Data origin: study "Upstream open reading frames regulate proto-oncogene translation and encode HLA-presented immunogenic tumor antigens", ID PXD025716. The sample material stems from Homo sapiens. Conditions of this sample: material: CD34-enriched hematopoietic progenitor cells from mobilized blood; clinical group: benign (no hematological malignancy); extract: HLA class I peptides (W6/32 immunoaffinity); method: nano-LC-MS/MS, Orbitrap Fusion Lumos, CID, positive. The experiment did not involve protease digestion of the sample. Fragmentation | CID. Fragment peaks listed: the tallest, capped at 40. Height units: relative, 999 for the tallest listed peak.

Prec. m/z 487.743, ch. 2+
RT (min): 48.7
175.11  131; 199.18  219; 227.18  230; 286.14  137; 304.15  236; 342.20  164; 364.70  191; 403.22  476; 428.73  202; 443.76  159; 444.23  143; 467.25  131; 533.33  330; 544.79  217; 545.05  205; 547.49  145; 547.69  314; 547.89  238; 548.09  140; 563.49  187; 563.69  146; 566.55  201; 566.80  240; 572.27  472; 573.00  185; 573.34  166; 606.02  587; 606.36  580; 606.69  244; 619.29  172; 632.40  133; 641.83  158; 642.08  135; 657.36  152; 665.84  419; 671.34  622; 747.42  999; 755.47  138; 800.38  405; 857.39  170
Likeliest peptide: NLQSEVEGV [more likely than not, 70%]; NSEQIVEVG [less likely, 30%]
Another sequence also explains some of the peaks.
Precursor neutral mass: 973.471 Da
Peak assignments (best match):
* 175.11 = y2
* 286.14 = y3-H2O
* 304.15 = y3
* 403.22 = y4
* 572.27 = b5
* 619.29 = y6
* 671.34 = b6
* 800.38 = b7